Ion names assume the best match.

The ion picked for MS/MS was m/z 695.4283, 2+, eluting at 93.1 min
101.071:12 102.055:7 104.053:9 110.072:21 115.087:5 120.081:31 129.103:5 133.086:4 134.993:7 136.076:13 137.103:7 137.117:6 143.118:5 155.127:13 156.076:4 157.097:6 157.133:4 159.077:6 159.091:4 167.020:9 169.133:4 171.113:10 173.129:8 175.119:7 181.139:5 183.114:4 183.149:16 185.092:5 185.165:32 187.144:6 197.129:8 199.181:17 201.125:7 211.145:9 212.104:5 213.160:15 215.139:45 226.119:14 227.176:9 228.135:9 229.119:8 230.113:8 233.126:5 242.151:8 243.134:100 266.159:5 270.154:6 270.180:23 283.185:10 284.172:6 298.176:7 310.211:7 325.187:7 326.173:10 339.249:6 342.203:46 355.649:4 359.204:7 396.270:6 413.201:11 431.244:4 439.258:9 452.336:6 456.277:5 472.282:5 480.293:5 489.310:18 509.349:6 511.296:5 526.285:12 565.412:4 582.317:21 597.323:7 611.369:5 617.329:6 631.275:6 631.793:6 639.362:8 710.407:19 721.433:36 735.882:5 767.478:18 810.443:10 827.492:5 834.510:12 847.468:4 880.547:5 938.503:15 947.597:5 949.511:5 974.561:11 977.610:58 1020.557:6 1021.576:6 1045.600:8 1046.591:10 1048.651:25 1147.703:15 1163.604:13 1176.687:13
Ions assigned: 155.127 y1, 339.249 y3, 452.336 y4, 565.412 y5, 767.478 y7, 880.547 y8, 977.610 y9, 489.310 y9^2, 1048.651 y10, 1147.703 y11, 243.134 b2, 342.203 b3, 710.407 b7, 137.117 y1-18, 215.139 a2, 298.176 int PIS, 413.201 int PISD, 526.285 int PISDI, 102.055 Imm-E
Candidates, best first:
1. LEVAPISDIIAIK(+8.01)	99%
Modifications: a heavy SILAC label on K13
Error: +3.6 ppm
Explained intensity: 37%
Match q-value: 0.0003
Source protein: Electron transfer flavoprotein subunit alpha, mitochondrial (ETFA, P13804)
Position in protein: 127-139
Protein's organism: Homo sapiens

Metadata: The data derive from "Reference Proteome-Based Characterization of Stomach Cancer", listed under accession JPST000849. organism=Homo sapiens. Sample conditions: strain: SNU-1; material: cells; health: stomach cancer; fraction: fraction 7. Digested with trypsin. Peptides were fragmented with HCD and the spectra were recorded on Q Exactive.